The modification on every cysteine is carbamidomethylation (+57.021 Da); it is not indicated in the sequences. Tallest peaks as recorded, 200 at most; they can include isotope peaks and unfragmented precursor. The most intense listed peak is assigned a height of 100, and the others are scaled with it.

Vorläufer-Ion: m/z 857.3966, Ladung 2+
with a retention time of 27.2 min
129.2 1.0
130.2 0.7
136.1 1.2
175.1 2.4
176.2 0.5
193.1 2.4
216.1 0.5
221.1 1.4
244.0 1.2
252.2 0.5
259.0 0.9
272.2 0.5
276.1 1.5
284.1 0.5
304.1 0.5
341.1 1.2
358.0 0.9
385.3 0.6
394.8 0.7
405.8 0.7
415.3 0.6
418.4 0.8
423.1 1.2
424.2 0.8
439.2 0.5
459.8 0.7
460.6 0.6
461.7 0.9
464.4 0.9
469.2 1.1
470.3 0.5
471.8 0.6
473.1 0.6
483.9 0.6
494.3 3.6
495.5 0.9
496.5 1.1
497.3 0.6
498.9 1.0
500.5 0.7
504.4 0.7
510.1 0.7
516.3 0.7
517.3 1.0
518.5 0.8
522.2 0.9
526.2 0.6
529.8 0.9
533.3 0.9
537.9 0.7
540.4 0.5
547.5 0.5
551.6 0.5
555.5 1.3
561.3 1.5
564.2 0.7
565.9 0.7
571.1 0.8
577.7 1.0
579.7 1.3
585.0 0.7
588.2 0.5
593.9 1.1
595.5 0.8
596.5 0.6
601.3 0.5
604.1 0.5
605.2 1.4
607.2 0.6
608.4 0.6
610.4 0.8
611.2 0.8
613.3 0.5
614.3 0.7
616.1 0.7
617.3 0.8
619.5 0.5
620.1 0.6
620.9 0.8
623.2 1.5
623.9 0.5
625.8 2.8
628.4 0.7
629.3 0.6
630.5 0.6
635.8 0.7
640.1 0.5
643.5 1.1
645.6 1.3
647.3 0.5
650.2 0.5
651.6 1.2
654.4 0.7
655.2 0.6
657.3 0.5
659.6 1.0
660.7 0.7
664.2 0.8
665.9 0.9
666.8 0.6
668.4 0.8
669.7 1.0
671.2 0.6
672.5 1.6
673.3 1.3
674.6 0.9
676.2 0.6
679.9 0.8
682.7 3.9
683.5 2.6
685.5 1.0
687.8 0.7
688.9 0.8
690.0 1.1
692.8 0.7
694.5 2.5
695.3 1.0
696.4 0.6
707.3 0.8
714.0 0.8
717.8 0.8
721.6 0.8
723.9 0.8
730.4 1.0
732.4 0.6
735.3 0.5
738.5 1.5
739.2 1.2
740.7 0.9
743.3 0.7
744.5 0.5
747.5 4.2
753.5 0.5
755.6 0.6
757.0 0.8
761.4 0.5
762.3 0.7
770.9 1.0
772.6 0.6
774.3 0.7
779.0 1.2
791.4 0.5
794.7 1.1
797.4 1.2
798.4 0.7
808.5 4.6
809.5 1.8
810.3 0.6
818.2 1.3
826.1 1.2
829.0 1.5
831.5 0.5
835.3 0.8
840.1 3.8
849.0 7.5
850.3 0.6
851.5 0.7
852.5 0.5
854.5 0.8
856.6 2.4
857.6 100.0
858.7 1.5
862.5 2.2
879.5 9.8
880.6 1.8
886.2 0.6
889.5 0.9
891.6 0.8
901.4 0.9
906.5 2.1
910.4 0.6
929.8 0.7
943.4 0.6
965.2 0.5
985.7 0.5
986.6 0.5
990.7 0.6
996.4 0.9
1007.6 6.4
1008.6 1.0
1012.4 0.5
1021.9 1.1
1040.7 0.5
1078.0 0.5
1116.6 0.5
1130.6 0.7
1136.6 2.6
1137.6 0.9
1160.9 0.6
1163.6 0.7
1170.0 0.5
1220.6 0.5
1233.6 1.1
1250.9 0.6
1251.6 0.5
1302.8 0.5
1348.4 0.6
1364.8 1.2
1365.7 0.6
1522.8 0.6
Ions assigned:
m/z 175.1: y1 +R
m/z 276.1: y2 +T
m/z 494.3: y4 +AF
m/z 623.2: y5 +E
m/z 694.5: y6 +A
m/z 808.5: y7 +N
m/z 879.5: y8 +A
m/z 1007.6: y9 +K
m/z 1136.6: y10 +E
m/z 1364.8: y12 +NN
m/z 682.7: y12 2+
m/z 747.5: y13 2+ +E
m/z 829.0: y14 2+ +Y
m/z 221.1: b2 +GY
m/z 707.3: b6
m/z 835.3: b7 +K
m/z 906.5: b8 +A
m/z 1220.6: b11 +NAE
m/z 791.4: y7-NH3
m/z 862.5: y8-NH3
m/z 1233.6: y11-NH3
m/z 561.3: b5-NH3
m/z 1522.8: b14-NH3
m/z 193.1: a2
m/z 136.1: imm. Y
m/z 809.5: y7 iso1
m/z 880.6: y8 iso1
m/z 1008.6: y9 iso1
m/z 1137.6: y10 iso1
m/z 1365.7: y12 iso1
Assignment: GYENNEKANAEAFTR (confident, 99%)
Modified residues: none; Calculated monoisotopic mass: 1712.7754 Da; Precursor error: +1.9 ppm; Cleavages seen: 12 of 14; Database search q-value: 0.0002; Observed mass: 1712.779 Da

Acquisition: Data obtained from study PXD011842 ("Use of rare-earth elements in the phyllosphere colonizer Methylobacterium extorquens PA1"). Sample: Methylorubrum extorquens PA1. The digest was prepared with trypsin. Measured on Orbitrap Fusion (HCD). Low-resolution MS/MS; allow 0.5 m/z on fragment masses.